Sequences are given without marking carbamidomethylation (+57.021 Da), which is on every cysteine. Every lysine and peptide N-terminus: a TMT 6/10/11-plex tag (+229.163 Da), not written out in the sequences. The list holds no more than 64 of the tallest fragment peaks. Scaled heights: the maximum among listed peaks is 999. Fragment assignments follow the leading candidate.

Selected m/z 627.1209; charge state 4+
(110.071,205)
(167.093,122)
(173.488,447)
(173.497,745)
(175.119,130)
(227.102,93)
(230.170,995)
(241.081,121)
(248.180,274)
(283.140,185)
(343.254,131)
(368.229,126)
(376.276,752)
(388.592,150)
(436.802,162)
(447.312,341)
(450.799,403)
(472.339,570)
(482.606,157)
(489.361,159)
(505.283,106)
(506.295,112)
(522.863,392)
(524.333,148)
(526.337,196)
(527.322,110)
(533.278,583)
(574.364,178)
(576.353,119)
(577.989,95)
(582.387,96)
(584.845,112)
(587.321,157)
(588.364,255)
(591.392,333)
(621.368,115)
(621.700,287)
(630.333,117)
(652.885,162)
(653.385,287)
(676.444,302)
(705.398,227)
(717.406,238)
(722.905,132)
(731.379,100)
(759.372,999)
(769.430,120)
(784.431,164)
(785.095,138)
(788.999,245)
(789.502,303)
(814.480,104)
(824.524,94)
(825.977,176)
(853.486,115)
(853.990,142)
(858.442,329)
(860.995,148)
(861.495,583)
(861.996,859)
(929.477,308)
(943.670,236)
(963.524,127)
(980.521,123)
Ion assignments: 376.28 (y1+), 943.67 (y4+), 472.34 (y4++), 522.86 (y5++), 591.39 (y6++), 676.44 (y8++), 789.00 (y10++), 526.34 (y10+++), 824.52 (y11++), 533.28 (b3+), 630.33 (b4+), 759.37 (b5+), 858.44 (b6+), 929.48 (b7+), 731.38 (b12++), 582.39 (y6-H2O++), 505.28 (a3+), 283.14 (internal PQG), 110.07 (imm(H)), 230.17 (cleaved tag), 789.50 (y10++ isotope)
Proposed sequence: DSTPEVAPQGLHTPLKK
Match probability: 0.99
Formula: C104[13C]12H192N25[15N]3O32
Precursor mass error: -1.0 ppm
Order taken from the database: D1-T3, P8-Q9, G10-L11, P14-K16

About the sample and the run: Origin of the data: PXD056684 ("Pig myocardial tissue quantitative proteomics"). The biological material was derived from Sus scrofa domesticus. Sample conditions: strain: Large White; material: myocardial tissue. Digest: trypsin. Setup: Orbitrap Fusion, HCD.